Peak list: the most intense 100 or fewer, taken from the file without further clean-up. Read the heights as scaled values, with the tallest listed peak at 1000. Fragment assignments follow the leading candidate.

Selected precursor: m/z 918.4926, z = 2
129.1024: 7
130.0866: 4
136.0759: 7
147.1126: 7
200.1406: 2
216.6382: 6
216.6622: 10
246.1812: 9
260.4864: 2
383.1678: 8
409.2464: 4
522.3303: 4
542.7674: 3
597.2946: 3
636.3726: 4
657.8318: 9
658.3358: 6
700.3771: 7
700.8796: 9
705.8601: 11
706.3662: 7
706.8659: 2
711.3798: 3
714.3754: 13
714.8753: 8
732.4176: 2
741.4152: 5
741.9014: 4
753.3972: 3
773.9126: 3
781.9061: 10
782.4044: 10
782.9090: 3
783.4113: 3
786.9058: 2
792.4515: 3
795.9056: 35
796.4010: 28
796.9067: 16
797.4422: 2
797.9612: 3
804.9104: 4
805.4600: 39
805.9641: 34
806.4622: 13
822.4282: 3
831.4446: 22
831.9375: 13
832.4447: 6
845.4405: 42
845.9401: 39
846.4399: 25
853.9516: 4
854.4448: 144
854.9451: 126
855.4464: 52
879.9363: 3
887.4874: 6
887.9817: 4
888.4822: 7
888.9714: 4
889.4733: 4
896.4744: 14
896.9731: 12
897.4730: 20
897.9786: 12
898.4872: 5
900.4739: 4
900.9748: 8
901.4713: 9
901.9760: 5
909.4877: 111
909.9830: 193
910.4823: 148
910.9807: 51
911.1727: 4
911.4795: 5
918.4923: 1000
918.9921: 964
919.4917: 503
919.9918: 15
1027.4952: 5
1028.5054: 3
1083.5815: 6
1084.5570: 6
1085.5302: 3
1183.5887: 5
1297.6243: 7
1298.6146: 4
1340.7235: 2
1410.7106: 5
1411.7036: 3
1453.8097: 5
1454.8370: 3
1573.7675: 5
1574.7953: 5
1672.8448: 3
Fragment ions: 129.1024 = y1-18 | 130.0866 = y1-17 | 136.0759 = imm. Y | 147.1126 = y1 | 246.1812 = y2 | 383.1678 = b3 | 409.2464 = y3 | 522.3303 = y4 | 542.7674 = b9-17^2 | 597.2946 = b5 | 636.3726 = y5 | 657.8318 = b11^2 | 658.3358 = b11^2 iso1 | 705.8601 = b12-17^2 | 706.3662 = b12-17^2 iso1 | 706.8659 = b12-17^2 iso2 | 714.3754 = b12^2 | 714.8753 = b12^2 iso1 | 753.3972 = b6 | 786.9058 = b13-18^2 | 792.4515 = y7 | 795.9056 = b13^2 | 796.4010 = b13^2 iso1 | 796.9067 = b13^2 iso2 | 805.4600 = y13^2 | 805.9641 = y13^2 iso1 | 806.4622 = y13^2 iso2 | 845.4405 = b14^2 | 845.9401 = b14^2 iso1 | 846.4399 = b14^2 iso2 | 909.4877 = precursor-18^2 | 909.9830 = precursor-17^2 | 910.4823 = precursor-17^2 iso1 | 910.9807 = precursor-17^2 iso2 | 911.4795 = precursor-17^2 iso3 | 918.4923 = precursor^2 | 918.9921 = precursor^2 iso1 | 919.4917 = precursor^2 iso2 | 919.9918 = precursor^2 iso3 | 1027.4952 = b8-17 | 1028.5054 = b8-17 iso1 | 1083.5815 = y9 | 1183.5887 = b10-17 | 1297.6243 = b11-17 | 1340.7235 = y11 | 1410.7106 = b12-17 | 1411.7036 = b12-17 iso1 | 1453.8097 = y12 | 1573.7675 = b13-17 | 1672.8448 = b14-17
Proposed sequence: (-17.03)-QDRITRYQGVNLYVK (confidence 99%)
Modifications: cyclisation to pyroglutamate on the N-terminus | Molecular formula: C82H130N24O24 | Calculated mass: 1834.9690 Da | Precursor mass error: +0.9 ppm | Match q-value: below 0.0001 | Species: Mus musculus | Measured neutral mass: 1834.971 Da

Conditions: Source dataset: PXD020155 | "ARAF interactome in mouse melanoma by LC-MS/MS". This one is from Mus musculus. Recorded for this sample: strain: NRAS-mutated mouse melanoma cells; material: cultured melanoma cells; medium: HAM F-12 with 10% fetal bovine serum; extract: anti-ARAF immunoprecipitation, on-bead tryptic digest. Proteins were subjected to digestion with trypsin. MS2 spectra: HCD, acquired on Q Exactive HF-X.